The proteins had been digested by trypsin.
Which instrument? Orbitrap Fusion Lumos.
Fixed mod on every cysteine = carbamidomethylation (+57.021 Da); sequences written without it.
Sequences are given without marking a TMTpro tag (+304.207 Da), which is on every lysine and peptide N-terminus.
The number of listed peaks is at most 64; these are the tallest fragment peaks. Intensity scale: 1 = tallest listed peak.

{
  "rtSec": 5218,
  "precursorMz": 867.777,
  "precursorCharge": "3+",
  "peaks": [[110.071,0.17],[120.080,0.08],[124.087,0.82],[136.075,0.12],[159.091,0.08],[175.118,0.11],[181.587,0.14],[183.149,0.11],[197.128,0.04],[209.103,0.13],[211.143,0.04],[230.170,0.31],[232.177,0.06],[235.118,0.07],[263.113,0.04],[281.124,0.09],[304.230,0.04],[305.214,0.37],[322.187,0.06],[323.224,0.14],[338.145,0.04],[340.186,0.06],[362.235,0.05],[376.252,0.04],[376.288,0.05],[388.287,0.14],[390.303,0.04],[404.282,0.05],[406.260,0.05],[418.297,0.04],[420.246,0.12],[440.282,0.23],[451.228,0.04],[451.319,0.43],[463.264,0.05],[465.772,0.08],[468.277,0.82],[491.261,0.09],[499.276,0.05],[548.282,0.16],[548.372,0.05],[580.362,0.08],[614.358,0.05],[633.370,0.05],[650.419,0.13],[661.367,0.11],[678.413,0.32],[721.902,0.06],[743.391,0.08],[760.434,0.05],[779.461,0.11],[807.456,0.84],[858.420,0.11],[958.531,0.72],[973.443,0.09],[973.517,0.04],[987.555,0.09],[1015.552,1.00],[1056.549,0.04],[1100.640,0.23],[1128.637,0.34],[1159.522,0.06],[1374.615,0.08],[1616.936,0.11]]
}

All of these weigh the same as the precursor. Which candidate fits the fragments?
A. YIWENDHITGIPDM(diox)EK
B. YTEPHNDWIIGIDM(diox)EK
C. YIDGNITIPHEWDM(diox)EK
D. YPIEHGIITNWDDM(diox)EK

Answer: D

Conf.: highly likely
Marked peaks: 451.319: y_1, 580.362: y_2, 743.391: y_3, 858.420: y_4, 973.443: y_5, 1159.522: y_6, 1374.615: y_8, 468.277: b_1, 678.413: b_3, 807.456: b_4, 614.358: b_8²⁺, 721.902: b_10²⁺, 440.282: a_1, 650.419: a_3, 779.461: a_4, 340.186: internal PIE, 110.071: imm(H), 136.075: imm(Y), 159.091: imm(W), 305.214: tag ion